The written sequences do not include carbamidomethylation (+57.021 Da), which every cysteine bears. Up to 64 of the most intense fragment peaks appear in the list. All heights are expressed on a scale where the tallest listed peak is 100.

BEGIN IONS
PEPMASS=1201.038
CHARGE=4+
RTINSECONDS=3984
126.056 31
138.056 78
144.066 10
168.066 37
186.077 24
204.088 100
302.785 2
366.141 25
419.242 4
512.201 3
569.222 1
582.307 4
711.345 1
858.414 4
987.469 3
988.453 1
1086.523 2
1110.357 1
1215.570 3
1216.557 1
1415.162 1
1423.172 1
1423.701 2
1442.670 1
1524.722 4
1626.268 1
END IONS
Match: LSVECANKTESALNIEVEFEYPFR carrying about 1956 Da of N-glycan of unsettled composition
Match probability: 90%
Observed mass: 4800.123 Da
Identified fragments: 204.088 -> oxonium HexNAc | 138.056 -> oxonium HexNAc fragment | 168.066 -> oxonium HexNAc-2H2O | 366.141 -> oxonium HexHexNAc | 186.077 -> oxonium HexNAc-H2O | 144.066 -> oxonium HexNAc fragment | 1524.722 -> Y1^2 | 582.307 -> y4 | 419.242 -> y3 | 858.414 -> y6 | 512.201 -> oxonium HexHexNAcFuc | 1215.570 -> y9 | 987.469 -> y7 | 1086.523 -> y8 | 1423.172 -> Y0^2 | 1626.268 -> Y2^2 | 1442.670 -> y11 | 569.222 -> internal EFEY | 711.345 -> y5

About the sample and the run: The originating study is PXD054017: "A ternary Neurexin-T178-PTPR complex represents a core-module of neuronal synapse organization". The study's record names Mus musculus and Rattus norvegicus. Protease used: trypsin. Fragmented using HCD.